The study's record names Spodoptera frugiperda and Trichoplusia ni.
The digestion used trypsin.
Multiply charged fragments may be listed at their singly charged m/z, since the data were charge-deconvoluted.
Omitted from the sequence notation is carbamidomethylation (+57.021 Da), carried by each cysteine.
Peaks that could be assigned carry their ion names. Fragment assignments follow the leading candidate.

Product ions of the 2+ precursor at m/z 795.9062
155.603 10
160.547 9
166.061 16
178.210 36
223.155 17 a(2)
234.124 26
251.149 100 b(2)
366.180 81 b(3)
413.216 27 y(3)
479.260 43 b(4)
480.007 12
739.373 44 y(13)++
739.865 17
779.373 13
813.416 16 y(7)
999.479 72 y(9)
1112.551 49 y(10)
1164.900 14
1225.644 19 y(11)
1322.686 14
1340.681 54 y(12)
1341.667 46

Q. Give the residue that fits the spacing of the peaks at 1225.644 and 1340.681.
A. The difference is 115.037, which corresponds to aspartate (D), residue mass 115.027.

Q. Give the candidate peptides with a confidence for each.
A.
1. LHDLLGELTADHEK - 0.99

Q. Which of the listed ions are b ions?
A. b2, b3 and b4.